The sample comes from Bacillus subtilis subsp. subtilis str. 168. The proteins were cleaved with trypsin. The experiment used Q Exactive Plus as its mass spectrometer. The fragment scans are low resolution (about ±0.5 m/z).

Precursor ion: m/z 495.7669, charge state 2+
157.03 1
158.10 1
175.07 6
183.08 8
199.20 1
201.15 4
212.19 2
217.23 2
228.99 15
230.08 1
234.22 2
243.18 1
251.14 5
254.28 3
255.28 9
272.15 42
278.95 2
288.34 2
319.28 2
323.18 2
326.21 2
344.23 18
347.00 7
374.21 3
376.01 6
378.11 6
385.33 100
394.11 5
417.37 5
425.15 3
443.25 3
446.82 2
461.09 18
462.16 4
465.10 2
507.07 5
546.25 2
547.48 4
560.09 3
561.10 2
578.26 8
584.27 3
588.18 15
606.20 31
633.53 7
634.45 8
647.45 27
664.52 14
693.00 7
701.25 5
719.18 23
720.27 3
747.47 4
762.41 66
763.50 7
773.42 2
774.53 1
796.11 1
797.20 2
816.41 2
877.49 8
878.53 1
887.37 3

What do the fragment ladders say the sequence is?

Precursor m/z = 495.7669, charge = 2+, neutral mass = 989.519 Da.

y-ion series, C-terminus onward, starting at 19.018 (water plus a proton):
y1 175.07: +156.05 = R
y2 272.15: +97.08 = P
y3 385.33: +113.18 = L/I
y5 647.45: +262.12 = a gap that fits D + F, or D + M(+15.99), or M + M, or V + Y (order open)
y6 762.41: +114.96 = D
y7 877.49: +115.08 = D
Between the last y ion and the whole peptide (MH+): 113.04 = L/I

Beginning at a proton (1.007), read the b ions from the N-terminus:
b2 228.99: +227.98 = a gap that fits D + L/I, or E + V, or M + P, or N + N (order open)
b3 344.23: +115.24 = D
b4 507.07: +162.84 = Y
b5 606.20: +99.13 = V
b6 719.18: +112.98 = L/I
b7 816.41: +97.23 = P
Subtracting water and the last b ion from MH+: 156.11 = R

Spectrum assigned to LDDYVLPR (calc. 989.518 Da). The steps do not tell L from I, so the letters chosen there are not shown by the ladders.

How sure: 99%
Fragment assignments: 385.33 y3, 762.41 y6, 272.15 y2, 606.20 b5, 647.45 y5, 719.18 b6, 344.23 b3, 588.18 b5-H2O, 228.99 b2, 255.28 y2-NH3, 578.26 a5, 877.49 y7, 763.50 y6+i, 175.07 y1, 701.25 b6-H2O, 507.07 b4, 201.15 a2, 720.27 b6+i, 326.21 b3-H2O, 816.41 b7, 878.53 y7+i